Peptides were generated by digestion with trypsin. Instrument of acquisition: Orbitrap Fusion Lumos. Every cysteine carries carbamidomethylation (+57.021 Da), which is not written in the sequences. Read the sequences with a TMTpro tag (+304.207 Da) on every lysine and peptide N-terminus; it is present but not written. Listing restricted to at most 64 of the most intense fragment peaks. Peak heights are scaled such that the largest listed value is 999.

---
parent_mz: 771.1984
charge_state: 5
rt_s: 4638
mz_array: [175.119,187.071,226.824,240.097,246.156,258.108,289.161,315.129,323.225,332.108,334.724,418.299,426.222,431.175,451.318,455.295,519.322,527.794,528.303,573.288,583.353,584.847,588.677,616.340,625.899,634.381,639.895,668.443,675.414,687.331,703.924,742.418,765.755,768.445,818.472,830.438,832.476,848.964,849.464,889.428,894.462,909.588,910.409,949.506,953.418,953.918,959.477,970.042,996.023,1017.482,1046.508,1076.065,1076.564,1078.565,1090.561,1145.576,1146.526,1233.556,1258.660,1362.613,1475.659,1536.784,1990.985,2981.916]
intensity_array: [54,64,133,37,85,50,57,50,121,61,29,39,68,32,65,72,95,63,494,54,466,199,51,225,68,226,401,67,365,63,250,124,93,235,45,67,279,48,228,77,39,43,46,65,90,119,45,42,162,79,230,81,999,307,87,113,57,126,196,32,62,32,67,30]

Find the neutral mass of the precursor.
3850.956 Da. Working: subtract the proton mass 1.00728 from the m/z, then multiply by 5.

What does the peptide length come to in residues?
Number of residues: 31.

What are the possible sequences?
  ILHIQQQLAGEQVALSDEVNQSEQTTNFHNR, probability 99%

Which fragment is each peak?
175.119 → y1
240.097 → AGE-H2O internal
258.108 → AGE internal
289.161 → y2
315.129 → GEQ internal
332.108 → SDE internal
334.724 → b3++
418.299 → b1
426.222 → y3
431.175 → SDEV internal
455.295 → b5++
519.322 → b6++
573.288 → y4
583.353 → b7++
639.895 → b8++
668.443 → b3
675.414 → b9++
687.331 → y5
703.924 → b10++
768.445 → b11++
832.476 → b12++
889.428 → y7
909.588 → b5
953.418 → y16++
953.918 → y16++ isotope
1017.482 → y8
1146.526 → y9
1233.556 → y10
1475.659 → y12

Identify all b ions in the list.
b1, b3, b5, b6, b7, b8, b9, b10, b11 and b12.

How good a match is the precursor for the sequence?
+0.9 ppm, based on a calculated m/z of 771.1977.